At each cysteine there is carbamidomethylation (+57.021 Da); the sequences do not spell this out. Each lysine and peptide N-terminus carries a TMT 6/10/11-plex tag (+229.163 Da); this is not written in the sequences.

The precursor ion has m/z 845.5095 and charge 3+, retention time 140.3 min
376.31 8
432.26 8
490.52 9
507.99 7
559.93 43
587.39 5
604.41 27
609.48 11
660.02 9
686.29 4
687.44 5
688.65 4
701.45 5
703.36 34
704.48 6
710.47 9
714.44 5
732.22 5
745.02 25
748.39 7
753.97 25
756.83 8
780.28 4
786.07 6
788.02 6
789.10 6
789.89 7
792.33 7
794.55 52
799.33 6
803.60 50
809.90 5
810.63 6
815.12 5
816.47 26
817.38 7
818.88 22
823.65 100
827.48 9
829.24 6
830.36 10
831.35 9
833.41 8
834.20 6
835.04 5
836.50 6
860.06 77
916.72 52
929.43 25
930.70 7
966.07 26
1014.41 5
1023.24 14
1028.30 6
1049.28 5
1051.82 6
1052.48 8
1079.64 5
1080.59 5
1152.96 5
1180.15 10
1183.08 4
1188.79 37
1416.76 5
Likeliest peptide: SDLTKDVTTSVLIVNNK (0.99)
Modifications: only the fixed ones
Theoretical neutral mass: 2533.4936 Da
Precursor error: +5.2 ppm
Share of listed intensity explained: 59%
Bonds covered: 11 of 16
Protein: Glycine N-methyltransferase (GNMT, Q14749)
Residues: 199-215
Species: Homo sapiens
Neutral mass: 2533.507 Da
Fragment ions: y1 (376.31), y2 (490.52), y3 (604.41), y4 (703.36), y5 (816.47), y6 (929.43), y11 (1416.76), y15(2+) (1052.48), b2 (432.26), b6(2+) (559.93), b8(2+) (660.02), b9(2+) (710.47), b10(2+) (753.97), b11(2+) (803.60), b12(2+) (860.06), b13(2+) (916.72), b14(2+) (966.07), b15(2+) (1023.24), y3-NH3 (587.39), y4-NH3 (686.29), b10-H2O(2+) (745.02), b11-H2O(2+) (794.55), y4 13C (704.48), y5 13C (817.38)

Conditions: The sample is from Homo sapiens. Recorded for this sample: run type: fraction series; material: hiPSC-derived pancreatic endocrine cells and adult pancreatic islets (mixed in TMT pool); extract: basic pH reversed-phase peptide fraction. The sample was digested using trypsin. Run on Orbitrap Fusion, fragmented with CID. Low-resolution MS/MS; allow 0.5 m/z on fragment masses.